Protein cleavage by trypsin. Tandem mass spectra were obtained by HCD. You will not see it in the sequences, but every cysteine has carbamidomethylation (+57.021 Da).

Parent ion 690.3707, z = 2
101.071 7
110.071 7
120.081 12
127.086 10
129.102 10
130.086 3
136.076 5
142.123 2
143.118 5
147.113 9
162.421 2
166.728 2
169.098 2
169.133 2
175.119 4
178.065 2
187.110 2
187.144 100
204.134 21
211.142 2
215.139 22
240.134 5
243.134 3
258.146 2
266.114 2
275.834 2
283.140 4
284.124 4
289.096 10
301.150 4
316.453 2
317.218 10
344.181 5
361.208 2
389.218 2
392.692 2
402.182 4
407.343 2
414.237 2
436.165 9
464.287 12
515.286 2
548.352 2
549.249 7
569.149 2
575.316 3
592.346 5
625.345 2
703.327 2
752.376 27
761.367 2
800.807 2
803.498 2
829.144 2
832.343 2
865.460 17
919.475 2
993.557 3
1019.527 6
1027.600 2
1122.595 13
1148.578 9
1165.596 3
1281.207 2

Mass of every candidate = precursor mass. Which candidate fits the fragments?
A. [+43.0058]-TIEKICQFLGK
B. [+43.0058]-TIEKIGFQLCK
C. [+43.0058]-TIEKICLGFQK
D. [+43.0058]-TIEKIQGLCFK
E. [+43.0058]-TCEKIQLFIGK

Best fit: A

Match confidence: 0.98
Fragment matches:
mz,ion
101.071,immonium Q
120.081,immonium F
129.102,y1-H2O
130.086,y1-NH3
147.113,y1
187.110,y2-NH3
204.134,y2
240.134,b2-H2O
258.146,b2
317.218,y3
389.218,int(QFL)
402.182,int(ICQ)
436.165,int(CQF)
464.287,y4
515.286,b4
549.249,int(ICQF)
575.316,y5-NH3
592.346,y5
752.376,y6
865.460,y7
993.557,y8
1122.595,y9